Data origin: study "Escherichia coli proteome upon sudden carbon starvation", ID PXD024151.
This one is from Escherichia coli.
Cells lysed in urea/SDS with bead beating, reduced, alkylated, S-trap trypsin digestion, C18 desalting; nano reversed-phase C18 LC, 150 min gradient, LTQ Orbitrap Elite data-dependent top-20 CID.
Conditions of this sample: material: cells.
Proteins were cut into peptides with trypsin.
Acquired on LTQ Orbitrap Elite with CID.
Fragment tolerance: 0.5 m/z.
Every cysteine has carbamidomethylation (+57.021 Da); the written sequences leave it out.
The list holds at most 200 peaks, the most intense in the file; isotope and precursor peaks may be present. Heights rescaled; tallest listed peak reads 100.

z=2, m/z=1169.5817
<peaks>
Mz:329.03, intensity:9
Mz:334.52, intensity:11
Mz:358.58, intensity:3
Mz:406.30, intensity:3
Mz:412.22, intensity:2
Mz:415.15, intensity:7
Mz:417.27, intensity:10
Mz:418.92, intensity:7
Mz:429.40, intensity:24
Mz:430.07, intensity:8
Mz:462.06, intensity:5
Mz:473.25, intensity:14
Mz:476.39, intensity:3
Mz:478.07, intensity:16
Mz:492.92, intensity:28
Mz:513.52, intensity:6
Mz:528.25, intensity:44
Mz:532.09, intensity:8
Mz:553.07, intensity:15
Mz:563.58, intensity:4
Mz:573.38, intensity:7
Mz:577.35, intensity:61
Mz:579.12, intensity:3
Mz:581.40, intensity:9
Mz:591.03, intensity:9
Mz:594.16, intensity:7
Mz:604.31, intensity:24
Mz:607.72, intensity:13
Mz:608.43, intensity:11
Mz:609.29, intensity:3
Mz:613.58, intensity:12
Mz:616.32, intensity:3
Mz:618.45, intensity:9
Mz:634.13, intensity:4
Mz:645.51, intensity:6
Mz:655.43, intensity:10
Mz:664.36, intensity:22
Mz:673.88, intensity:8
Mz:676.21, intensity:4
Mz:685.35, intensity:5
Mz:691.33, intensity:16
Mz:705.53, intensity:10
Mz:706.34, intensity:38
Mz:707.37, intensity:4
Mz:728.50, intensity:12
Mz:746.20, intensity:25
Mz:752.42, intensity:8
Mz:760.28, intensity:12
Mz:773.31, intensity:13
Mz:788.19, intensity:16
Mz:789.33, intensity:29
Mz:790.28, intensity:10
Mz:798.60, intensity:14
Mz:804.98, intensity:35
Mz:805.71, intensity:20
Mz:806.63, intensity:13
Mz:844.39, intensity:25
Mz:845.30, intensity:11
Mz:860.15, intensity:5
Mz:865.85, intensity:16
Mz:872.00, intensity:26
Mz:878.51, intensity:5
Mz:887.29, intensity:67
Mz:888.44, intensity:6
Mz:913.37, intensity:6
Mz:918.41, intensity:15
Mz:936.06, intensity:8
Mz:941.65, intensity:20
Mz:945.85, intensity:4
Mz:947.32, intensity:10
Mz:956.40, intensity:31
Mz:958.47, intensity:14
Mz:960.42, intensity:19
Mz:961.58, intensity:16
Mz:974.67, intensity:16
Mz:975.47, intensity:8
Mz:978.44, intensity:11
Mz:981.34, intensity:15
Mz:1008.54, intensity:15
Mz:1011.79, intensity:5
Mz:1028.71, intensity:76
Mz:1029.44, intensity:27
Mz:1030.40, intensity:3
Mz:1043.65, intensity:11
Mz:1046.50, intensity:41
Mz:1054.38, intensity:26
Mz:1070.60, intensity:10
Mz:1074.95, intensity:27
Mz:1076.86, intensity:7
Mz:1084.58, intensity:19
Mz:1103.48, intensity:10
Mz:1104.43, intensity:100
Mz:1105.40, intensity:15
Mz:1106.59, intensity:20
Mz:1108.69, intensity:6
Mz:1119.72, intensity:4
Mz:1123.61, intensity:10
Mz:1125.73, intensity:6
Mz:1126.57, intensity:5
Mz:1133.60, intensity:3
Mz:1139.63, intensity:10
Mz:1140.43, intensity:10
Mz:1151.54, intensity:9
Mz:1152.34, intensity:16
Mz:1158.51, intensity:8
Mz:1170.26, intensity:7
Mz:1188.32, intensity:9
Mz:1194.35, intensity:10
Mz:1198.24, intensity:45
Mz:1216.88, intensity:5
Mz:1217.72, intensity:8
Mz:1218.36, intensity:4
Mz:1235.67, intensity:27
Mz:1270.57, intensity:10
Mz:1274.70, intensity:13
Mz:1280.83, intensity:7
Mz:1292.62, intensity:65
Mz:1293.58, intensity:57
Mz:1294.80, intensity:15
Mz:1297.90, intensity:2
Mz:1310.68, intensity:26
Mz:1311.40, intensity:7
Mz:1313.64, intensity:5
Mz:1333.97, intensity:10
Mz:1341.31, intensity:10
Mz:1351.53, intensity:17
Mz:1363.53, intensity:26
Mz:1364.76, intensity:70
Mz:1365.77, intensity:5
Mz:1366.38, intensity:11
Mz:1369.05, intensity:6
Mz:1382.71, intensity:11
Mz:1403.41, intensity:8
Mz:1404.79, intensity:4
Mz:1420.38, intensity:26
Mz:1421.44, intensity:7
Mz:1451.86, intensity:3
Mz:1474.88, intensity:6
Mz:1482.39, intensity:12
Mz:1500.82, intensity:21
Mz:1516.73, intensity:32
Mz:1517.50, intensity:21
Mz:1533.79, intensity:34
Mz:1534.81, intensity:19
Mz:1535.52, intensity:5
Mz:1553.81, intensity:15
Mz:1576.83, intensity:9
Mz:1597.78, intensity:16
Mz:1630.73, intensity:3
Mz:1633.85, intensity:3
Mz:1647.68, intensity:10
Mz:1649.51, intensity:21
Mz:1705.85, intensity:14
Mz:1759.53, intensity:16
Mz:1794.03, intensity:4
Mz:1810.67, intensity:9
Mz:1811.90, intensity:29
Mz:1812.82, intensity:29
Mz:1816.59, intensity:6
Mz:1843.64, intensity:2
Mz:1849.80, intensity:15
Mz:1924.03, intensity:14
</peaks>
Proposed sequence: TAQQVYNGLAGMWLVEDEVSK - 99%
Mods: none
Elemental formula: C103H160N26O34S
Monoisotopic mass: 2337.1311 Da
Error: +7.6 ppm
Intensity explained: 30%
Bond coverage: 12 of 20
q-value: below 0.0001
Protein match: Cell division protein FtsP (ftsP, P26648)
Species: Escherichia coli
Fragment assignments: y4 462.06, y5 577.35, y6 706.34, y8 918.41, y9 1104.43, y10 1235.67, y10^2+ 618.45, y11 1292.62, y12 1363.53, y14 1533.79, y15 1647.68, y16 1810.67, b4 429.40, b5 528.25, b6 691.33, b10 1046.50, b11 1103.48, y15-NH3 1630.73, b4-NH3 412.22, b8-H2O 844.39, b9-NH3 958.47, b10-NH3 1029.44, b14-NH3 or y14-NH3 1516.73, y6 isotope 707.37, b10-NH3 isotope 1030.40, y9 isotope 1105.40, y11 isotope 1293.58, y14 isotope 1534.81